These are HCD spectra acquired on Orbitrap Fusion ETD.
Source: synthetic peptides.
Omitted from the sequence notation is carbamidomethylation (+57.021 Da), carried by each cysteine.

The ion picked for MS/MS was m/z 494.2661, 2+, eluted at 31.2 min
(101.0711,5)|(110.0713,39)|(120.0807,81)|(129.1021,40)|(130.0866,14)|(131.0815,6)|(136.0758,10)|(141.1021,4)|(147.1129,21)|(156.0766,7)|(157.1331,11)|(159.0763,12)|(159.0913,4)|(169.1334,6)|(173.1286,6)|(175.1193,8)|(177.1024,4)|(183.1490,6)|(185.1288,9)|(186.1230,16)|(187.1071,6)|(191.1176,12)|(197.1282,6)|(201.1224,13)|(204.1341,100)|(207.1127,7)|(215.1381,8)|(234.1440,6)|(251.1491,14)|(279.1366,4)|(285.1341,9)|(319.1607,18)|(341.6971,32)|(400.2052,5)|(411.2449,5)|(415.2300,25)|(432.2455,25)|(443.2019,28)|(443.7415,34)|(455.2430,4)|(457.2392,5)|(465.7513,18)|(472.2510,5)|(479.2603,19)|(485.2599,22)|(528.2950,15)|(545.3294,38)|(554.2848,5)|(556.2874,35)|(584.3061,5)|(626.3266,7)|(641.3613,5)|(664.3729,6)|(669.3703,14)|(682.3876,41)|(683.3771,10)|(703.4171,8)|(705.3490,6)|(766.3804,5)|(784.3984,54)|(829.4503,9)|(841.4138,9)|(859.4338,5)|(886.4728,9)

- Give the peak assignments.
  * 147.1129 = y1
* 204.1341 = y2
* 319.1607 = y3
* 432.2455 = y4
* 545.3294 = y5
* 682.3876 = y6
* 341.6971 = y6(2+)
* 829.4503 = y7
* 415.2300 = y7(2+)
* 886.4728 = y8
* 443.7415 = y8(2+)
* 159.0763 = b2
* 443.2019 = b4
* 556.2874 = b5
* 669.3703 = b6
* 784.3984 = b7
* 841.4138 = b8
* 129.1021 = y1-H2O
* 130.0866 = y1-NH3
* 186.1230 = y2-H2O
* 187.1071 = y2-NH3
* 664.3729 = y6-H2O
* 766.3804 = b7-H2O
* 131.0815 = a2
* 528.2950 = a5
* 485.2599 = prec-H2O(2+)
* 251.1491 = int(HL)
* 285.1341 = int(FH)
* 455.2430 = int(GFHL)
* 479.2603 = int(HLLD)
* 110.0713 = imm. H
* 120.0807 = imm. F

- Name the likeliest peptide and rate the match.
  1. TGFHLLDGK	firm

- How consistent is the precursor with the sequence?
  The computed m/z is 494.2665; the error is therefore -0.9 ppm.

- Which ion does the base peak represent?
  For m/z 204.1341, the assignment is y2: the last 2 residues (GK), charge 1+.

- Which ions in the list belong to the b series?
  b2, b4, b5, b6, b7 and b8.

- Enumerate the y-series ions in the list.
  y1, y2, y3, y4, y5, y6, y7 and y8.